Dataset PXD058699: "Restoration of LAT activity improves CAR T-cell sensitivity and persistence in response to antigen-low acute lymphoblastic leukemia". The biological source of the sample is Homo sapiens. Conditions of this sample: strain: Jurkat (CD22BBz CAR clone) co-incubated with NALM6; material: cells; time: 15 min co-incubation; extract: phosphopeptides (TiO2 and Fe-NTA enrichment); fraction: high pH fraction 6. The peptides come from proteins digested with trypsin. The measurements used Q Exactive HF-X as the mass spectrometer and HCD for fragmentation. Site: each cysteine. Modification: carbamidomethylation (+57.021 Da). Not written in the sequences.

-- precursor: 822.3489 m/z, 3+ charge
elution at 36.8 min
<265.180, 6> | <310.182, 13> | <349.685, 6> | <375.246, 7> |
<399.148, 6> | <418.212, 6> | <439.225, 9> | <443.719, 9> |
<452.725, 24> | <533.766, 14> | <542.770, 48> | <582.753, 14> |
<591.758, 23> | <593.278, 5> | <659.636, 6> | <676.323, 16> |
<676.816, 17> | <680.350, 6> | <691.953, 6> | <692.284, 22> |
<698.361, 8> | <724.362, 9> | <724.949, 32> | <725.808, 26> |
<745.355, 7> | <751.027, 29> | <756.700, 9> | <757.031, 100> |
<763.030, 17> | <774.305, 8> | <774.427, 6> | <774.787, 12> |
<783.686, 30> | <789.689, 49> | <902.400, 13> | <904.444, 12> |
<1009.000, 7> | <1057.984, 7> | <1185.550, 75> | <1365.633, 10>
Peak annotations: {"y2": 310.182, "y3": 439.225, "y7": 902.400, "y10": 1185.550, "y10²⁺": 593.278, "b5": 698.361, "b5²⁺": 349.685, "b6²⁺": 418.212, "y12-H3PO4": 1365.633, "b5-H2O": 680.350, "b7-H3PO4": 904.444, "b7-H3PO4²⁺": 452.725, "b9-H3PO4²⁺": 591.758, "precursor-H3PO4³⁺": 789.689}
Possible identities:
1) ER[Label:13C(6)]ER[Label:13C(6)]DHS[Phospho]PT[Phospho]PSVFNSDEER[Label:13C(6)]	fairly high
Theoretical neutral mass: 2464.0192 Da; Matched intensity: 36%; Backbone bonds with an ion: 6 of 18; From protein: Pre-mRNA 3'-end-processing factor FIP1 (FIP1L1, Q6UN15); Protein positions: 486-504; Taxon: Homo sapiens; Neutral mass: 2464.025 Da